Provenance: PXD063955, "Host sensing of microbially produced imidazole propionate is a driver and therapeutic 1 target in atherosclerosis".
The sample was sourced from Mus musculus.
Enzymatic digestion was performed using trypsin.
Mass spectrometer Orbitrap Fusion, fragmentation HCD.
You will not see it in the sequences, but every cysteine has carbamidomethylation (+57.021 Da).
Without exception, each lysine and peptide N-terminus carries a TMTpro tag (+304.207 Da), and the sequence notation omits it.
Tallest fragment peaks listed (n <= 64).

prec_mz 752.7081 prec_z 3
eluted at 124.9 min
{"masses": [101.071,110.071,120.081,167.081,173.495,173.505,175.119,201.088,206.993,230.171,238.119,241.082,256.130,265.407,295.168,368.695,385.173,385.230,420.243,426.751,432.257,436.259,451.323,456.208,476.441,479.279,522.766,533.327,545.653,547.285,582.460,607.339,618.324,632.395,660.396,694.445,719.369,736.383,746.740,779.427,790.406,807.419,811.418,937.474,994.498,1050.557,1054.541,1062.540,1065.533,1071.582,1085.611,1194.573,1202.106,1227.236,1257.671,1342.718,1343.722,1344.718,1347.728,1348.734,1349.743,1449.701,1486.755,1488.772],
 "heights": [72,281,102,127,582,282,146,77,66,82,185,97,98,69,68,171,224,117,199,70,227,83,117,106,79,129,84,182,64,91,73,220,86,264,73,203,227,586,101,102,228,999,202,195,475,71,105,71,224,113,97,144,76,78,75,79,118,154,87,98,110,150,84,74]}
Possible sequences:
  SSQEAPSAEAGFATADLSGR, 99%
Modified residues: only the fixed ones
Monoisotopic mass: 2255.0991 Da
Error: +1.5 ppm
Share of listed intensity explained: 50%
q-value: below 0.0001
Protein: Coordinator of PRMT5 and differentiation stimulator (Coprs, Q9CQ13)
Taxon: Mus musculus
Precursor neutral mass: 2255.102 Da
Order not shown by the fragments: S1-S2, P6-A8, L17-G19
Peak assignments: 807.419 b5+, 736.383 b4+, 994.498 y10+, 790.406 y8+, 432.257 y4+, 719.369 y7+, 1065.533 y11+, 385.173 int(EAPS), 607.339 b3+, 937.474 y9+, 238.119 int(APS-H2O), 1449.701 y15+, 175.119 y1+, 1194.573 y12+, 479.279 b2+, 456.208 int(PSAEA), 779.427 a5+, 120.081 immonium F, 256.130 int(APS), 547.285 y5+, 618.324 y6+, 201.088 int(EA), 101.071 immonium Q, 1062.540 b8+
Apparently also in the isolation window: DYLDGSVK [z=2] - 451.323 y1+, 694.445 y4+, 811.418 b4+, 1054.541 b7+, 1085.611 y7+